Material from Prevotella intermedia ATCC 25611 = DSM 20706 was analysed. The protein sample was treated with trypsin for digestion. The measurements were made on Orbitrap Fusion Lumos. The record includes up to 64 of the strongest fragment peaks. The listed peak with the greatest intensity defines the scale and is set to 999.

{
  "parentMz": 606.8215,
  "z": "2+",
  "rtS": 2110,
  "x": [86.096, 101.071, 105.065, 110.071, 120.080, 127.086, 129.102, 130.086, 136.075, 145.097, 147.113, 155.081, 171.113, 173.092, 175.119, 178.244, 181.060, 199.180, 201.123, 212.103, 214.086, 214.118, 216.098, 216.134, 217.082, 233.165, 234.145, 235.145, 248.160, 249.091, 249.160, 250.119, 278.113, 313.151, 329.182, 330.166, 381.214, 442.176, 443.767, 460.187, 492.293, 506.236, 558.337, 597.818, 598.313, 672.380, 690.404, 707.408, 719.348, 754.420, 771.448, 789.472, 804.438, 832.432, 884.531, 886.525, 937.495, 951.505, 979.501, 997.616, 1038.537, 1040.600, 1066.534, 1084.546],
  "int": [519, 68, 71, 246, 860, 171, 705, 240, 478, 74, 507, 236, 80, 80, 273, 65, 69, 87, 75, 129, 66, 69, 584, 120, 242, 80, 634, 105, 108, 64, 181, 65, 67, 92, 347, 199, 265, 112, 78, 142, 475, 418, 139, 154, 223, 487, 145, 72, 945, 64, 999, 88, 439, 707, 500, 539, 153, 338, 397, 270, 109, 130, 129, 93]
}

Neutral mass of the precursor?
Using (m/z − 1.00728) × 2, the mass is 1211.628 Da.

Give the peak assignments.
147.113 [y1 +K]; 234.145 [y2 +S]; 381.214 [y3 +F]; 707.408 [y6 +VNL]; 506.236 [b4]; 719.348 [b6 +VN]; 832.432 [b7 +L]; 979.501 [b8 +F]; 1066.534 [b9 +S]; 129.102 [y1-18]; 130.086 [y1-17]; 216.134 [y2-18]; 804.438 [a7]; 951.505 [a8]; 1038.537 [a9]; 597.818 [p-18^2+]; 598.313 [p-17^2+]; 214.118 [internal VN]; 86.096 [L/I immonium]; 120.080 [F immonium]

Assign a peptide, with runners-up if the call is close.
RSFDVNLFSK, very strong
Looks chimeric with: SQLIVNGNVIR, charge 2, m/z 606.86; its peaks: 175.119 [y1]; 216.098 [b2]; 329.182 [b3]; 558.337 [y5]; 672.380 [y6]; 771.448 [y7]; 884.531 [y8]; 997.616 [y9]